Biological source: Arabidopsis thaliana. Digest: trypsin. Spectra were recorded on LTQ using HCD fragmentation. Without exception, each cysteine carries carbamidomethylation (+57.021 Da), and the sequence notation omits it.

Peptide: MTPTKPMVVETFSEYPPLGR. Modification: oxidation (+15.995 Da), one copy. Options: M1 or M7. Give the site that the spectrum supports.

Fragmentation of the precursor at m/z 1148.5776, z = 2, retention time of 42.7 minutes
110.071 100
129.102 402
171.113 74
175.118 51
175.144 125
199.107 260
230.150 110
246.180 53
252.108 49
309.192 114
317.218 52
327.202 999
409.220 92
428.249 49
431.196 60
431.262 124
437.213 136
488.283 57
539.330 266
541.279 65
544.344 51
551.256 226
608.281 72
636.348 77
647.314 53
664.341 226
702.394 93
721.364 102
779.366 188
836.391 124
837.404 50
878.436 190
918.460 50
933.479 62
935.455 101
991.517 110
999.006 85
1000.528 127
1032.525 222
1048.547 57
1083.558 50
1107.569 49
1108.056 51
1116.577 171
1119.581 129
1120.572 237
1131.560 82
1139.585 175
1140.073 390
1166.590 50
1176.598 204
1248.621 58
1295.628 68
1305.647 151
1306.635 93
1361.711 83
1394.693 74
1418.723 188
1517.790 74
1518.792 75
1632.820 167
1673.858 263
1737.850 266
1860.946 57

Agreement with y16++ at 933.479, y18++ at 1032.525 and y15+ at 1737.850 is found for M7 but not for M1. Result: site M7, MTPTKPM(ox)VVETFSEYPPLGR.

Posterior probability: 99%
Peaks accounted for: y1+ = 175.118, y5+ = 539.330, y6+ = 702.394, y8+ = 918.460, y10+ = 1166.590, y11+ = 1295.628, y12+ = 1394.693, y15+ = 1737.850, y16++ = 933.479, y18++ = 1032.525, b4+ = 431.196, y15-CH4SO+ = 1673.858, y18-CH4SO++ = 1000.528, b5-H2O+ = 541.279, precursor-CH4SO++ = 1116.577, int(PTK-H2O) = 309.192, int(PTK) = 327.202, int(TPTK) = 428.249